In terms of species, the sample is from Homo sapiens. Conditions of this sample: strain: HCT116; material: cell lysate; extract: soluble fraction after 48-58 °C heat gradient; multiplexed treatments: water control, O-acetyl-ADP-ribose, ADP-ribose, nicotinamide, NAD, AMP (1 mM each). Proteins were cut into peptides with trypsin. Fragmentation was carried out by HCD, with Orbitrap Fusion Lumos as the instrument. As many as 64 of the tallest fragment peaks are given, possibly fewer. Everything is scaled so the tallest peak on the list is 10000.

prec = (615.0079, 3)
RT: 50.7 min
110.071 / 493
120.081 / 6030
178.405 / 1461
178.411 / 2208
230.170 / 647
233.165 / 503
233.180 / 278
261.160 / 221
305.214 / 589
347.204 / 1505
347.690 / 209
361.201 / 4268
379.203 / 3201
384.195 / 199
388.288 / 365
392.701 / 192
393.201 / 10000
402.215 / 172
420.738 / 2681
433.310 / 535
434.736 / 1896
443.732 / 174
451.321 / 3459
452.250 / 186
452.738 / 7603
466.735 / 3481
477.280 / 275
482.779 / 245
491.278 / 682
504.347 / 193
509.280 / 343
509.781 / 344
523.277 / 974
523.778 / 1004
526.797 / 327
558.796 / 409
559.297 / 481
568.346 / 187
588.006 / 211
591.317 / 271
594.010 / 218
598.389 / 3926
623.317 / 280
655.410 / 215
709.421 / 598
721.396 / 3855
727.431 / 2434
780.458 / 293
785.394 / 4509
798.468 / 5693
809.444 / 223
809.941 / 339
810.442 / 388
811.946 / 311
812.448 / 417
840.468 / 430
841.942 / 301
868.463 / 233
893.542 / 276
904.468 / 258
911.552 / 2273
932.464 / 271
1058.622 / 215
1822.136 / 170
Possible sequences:
  [TMTpro]-M[Oxidation]VN[Ammonia-loss]HFIAEFK[TMTpro]	70%
Peaks accounted for:
451.321,y1
598.389,y2
727.431,y3
798.468,y4
911.552,y5
1058.622,y6
452.250,b1
785.394,b4
393.201,b4++
932.464,b5
466.735,b5++
523.277,b6++
558.796,b7++
623.317,b8++
433.310,y1-H2O
709.421,y3-H2O
780.458,y4-H2O
893.542,y5-H2O
721.396,b4-CH4SO
384.195,b4-H2O++
868.463,b5-CH4SO
904.468,a5
233.165,internal FI-CO
261.160,internal FI
110.071,immonium H
120.081,immonium F
305.214,cleaved tag
523.778,b6++ 13C
559.297,b7++ 13C